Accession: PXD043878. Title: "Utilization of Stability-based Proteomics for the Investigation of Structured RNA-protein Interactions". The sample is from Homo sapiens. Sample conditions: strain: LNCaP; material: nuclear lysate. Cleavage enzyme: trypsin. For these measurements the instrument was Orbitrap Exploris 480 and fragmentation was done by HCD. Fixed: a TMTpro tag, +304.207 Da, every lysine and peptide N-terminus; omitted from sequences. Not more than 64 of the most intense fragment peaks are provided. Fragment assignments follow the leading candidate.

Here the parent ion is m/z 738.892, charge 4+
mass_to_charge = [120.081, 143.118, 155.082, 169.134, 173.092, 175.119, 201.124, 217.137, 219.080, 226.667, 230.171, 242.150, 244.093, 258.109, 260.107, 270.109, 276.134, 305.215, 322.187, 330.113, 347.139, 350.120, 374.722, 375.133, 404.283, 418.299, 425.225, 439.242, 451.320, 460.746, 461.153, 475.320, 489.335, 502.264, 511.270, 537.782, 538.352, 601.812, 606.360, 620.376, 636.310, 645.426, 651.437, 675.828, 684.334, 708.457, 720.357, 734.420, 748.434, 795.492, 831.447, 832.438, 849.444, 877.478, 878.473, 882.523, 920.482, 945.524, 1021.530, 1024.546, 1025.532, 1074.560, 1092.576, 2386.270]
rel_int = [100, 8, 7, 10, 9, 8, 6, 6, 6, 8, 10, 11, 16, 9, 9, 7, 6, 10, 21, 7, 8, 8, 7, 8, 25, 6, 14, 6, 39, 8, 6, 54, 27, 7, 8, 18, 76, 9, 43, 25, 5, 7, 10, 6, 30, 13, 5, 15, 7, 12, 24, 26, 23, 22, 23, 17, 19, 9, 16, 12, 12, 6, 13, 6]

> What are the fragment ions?
immonium F (120.081), y2 (538.352), b2 (475.320), b3 (606.360), y1 (451.320), b1 (404.283), b5 (849.444), b6 (920.482), y6 (882.523), internal-QD (244.093), b7 (1021.530), b4 (734.420), y4 (708.457), b8 (1092.576), y5 (795.492), internal-LQ (242.150), whole tag (305.215), y3 (651.437), internal-AT (173.092), internal-MQ (260.107), internal-AQM[Oxidation] (347.139), internal-MQD (375.133), internal-M[Oxidation]AM (350.120), internal-AT-H2O (155.082), internal-QF (276.134), b8-H2O (1074.560), internal-M[Oxidation]A (219.080), internal-IS (201.124)

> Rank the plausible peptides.
VAMQDATAQM[Oxidation]AMLQFISSGLSK
Confidence: 95%
Not ruled out: VAMQDATAQMAM[Oxidation]LQFISSGLSK - 5%
The doubt is over which residue is modified.

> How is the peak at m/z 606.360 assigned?
m/z 606.360: b3, the first 3 residues (VAM), charge 1+.

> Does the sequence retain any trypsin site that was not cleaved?
Missed sites: 0.

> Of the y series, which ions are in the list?
y1, y2, y3, y4, y5 and y6.

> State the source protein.
Aconitate hydratase, mitochondrial (ACO2, Q99798), residues 96 to 117.